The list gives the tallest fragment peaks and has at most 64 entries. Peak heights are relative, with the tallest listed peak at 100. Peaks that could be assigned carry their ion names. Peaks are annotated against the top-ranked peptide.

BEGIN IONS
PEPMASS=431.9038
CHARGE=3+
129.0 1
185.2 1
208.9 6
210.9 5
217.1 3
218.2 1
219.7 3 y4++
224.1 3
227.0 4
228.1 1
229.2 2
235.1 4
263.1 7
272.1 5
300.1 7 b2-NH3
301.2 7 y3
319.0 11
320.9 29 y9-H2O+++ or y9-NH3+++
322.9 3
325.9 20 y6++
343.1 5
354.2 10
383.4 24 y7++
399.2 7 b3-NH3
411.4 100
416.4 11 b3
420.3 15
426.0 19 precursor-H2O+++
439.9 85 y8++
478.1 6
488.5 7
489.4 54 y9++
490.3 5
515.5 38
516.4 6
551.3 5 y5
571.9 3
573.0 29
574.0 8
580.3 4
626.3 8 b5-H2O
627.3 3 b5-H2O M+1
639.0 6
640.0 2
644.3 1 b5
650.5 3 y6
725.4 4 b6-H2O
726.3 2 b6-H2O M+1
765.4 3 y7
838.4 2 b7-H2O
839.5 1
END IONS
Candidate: (+57.02)-QMVIDVLHPGK
Match confidence: 65%
Not ruled out: n/a

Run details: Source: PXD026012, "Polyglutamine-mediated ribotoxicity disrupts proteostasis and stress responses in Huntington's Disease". Organisms in this study: Homo sapiens and Mus musculus. Conditions of this sample: method: CID, ion trap MS/MS peak list (MaxQuant). Digest: trypsin. Fragments were measured at unit resolution, so match them within 0.5 m/z.